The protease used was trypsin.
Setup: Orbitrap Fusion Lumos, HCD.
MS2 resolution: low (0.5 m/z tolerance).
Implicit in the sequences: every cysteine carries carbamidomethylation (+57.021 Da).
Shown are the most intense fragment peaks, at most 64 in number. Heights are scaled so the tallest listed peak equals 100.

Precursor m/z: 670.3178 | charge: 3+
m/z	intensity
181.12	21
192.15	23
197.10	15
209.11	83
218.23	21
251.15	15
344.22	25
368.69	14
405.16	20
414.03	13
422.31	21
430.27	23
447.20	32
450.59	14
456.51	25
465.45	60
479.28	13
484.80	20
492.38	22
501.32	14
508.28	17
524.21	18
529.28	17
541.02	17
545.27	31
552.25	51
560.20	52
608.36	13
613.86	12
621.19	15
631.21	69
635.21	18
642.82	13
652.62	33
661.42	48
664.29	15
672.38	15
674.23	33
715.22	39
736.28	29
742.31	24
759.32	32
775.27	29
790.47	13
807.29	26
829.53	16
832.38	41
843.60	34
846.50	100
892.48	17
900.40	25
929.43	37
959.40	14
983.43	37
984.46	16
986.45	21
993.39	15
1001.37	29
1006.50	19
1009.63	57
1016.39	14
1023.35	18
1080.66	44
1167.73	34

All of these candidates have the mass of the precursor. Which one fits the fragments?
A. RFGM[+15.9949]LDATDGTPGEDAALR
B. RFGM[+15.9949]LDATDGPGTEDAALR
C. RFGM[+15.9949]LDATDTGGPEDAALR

The answer is B. Ion types: b and y; matched: 16 for A, 18 for B and 12 for C.

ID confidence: very high, 99%
What each peak is: 430.27 [y4] | 545.27 [y5] | 674.23 [y6] | 775.27 [y7] | 832.38 [y8] | 929.43 [y9] | 465.45 [y9²⁺] | 986.45 [y10] | 181.12 [b3²⁺] | 508.28 [b4] | 621.19 [b5] | 736.28 [b6] | 368.69 [b6²⁺] | 807.29 [b7] | 1023.35 [b9] | 541.02 [b10²⁺] | 790.47 [b15²⁺] | 484.80 [y10-H2O²⁺] | 742.31 [y15-H2O²⁺] | 344.22 [b3-NH3] | 664.29 [precursor-H2O³⁺]